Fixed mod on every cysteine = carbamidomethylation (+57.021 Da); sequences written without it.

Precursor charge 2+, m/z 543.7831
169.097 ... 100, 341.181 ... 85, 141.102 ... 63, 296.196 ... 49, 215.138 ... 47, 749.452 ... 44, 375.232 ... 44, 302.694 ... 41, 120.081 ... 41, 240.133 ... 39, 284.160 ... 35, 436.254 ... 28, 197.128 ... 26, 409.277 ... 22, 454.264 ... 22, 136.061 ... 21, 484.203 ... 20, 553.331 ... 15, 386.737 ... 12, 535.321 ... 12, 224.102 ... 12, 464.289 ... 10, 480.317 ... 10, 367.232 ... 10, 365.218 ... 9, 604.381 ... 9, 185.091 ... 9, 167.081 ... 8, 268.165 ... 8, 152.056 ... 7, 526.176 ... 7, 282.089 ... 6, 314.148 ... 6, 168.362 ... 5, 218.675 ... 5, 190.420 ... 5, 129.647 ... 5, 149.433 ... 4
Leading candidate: APAPVVLGS(+79.97)PV
Posterior probability: 0.99
Next best: n/a
Mods: phosphorylation on S9; Calculated mass: 1085.5522 Da; Precursor mass error: -0.5 ppm; Bonds covered: 5 of 10
What each peak is:
a2: 141.102
b2: 169.097
y2-H2O: 197.128
y2: 215.138
b3: 240.133
int(APV): 268.165
y3-H3PO4: 284.160
int(PVV): 296.196
y4-H3PO4: 341.181
int(PAPV): 365.218
int(APVV): 367.232
int(PVVL): 409.277
b5: 436.254
y5-H3PO4: 454.264
b6: 535.321
y6-H3PO4: 553.331
y8-H3PO4: 749.452

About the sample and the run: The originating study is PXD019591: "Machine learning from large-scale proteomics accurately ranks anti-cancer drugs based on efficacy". Organism(s): Homo sapiens. The sample: material: cancer cell line. The peptides come from proteins digested with trypsin. Instrument of acquisition: Q Exactive Plus.